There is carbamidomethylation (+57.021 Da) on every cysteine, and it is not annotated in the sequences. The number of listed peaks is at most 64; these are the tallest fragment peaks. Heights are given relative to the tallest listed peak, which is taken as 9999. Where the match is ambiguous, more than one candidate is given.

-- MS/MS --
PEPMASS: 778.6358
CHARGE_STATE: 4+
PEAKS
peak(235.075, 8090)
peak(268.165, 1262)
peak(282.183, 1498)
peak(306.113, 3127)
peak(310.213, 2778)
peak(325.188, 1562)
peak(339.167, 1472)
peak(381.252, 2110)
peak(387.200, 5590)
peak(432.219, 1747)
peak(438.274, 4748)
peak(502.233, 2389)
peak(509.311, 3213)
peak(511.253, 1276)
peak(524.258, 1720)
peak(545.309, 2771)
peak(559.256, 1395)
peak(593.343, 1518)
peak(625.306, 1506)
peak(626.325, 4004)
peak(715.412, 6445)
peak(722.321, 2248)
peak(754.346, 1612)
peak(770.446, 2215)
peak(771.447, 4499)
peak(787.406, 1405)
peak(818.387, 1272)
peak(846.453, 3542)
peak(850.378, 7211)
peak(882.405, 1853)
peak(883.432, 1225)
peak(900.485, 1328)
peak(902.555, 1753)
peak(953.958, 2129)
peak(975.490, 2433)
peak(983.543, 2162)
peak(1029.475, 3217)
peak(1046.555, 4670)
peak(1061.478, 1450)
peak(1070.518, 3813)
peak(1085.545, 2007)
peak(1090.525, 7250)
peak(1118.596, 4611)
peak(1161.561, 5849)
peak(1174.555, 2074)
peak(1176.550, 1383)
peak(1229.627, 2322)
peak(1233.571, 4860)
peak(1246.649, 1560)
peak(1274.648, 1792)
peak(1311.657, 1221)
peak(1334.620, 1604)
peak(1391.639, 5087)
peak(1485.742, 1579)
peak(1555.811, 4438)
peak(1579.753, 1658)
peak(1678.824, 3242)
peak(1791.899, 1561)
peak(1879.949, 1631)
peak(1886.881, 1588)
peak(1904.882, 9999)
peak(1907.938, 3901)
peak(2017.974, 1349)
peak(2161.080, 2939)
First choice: SM(ox)APVLALASHIPSSEIGTGFFQETHPDR [99%]
Modified residues: oxidation on M2
Calculated monoisotopic mass: 3110.5131 Da
Explained intensity: 34%
From protein: Pyruvate dehydrogenase (Ubiquinone) (poxB, A0ABY3YVT6)
Measured neutral mass: 3110.514 Da
Labelled peaks: 235.075 b2, 268.165 int APV, 306.113 b3, 310.213 int PVL, 339.167 b4-CH4SO, 381.252 int APVL, 387.200 y3, 502.233 b5, 524.258 y4, 625.306 y5, 754.346 y6, 882.405 y7, 1029.475 y8, 1176.550 y9, 1233.571 y10, 1334.620 y11, 1391.639 y12, 1886.881 y17-H2O, 1904.882 y17, 2017.974 y18

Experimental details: This sample is of Streptomyces rimosus subsp. rimosus origin. The sample: material: cells. Proteolytic enzyme: trypsin. What were the spectra measured on? Q Exactive HF. Fragments with a clear isotope pattern were recalculated as singly charged ions.